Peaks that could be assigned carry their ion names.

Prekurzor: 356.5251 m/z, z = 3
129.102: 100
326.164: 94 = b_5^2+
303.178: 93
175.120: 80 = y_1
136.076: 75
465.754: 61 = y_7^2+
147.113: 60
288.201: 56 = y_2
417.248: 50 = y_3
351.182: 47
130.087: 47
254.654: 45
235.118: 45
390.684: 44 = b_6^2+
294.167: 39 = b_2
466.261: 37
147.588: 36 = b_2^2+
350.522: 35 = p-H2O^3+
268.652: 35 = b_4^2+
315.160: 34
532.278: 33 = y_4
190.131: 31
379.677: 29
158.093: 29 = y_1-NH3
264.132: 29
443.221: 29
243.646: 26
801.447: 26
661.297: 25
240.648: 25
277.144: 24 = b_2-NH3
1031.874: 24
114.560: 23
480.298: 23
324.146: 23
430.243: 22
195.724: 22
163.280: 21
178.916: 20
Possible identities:
1. HRLEDELR (0.99)
Modifications: none | Elemental formula: C44H74N16O15 | Calculated mass: 1066.5520 Da | Explained intensity: 39% | Bond coverage: 6 of 7 | Protein: SH3 domain-containing protein (RvY_12154-1, A0A1D1VKI9) | Protein's organism: Ramazzottius varieornatus | Neutral mass: 1066.553 Da | Residues whose order the peaks leave open: L3-E4

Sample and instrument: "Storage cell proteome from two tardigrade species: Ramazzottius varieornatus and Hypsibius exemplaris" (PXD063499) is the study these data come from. The study covers Ramazzottius varieornatus and Hypsibius exemplaris. The sample: material: storage cells; treatment: starved 48 h. Digestion protease: trypsin. Spectra were acquired by HCD fragmentation; the instrument was Orbitrap Exploris 480.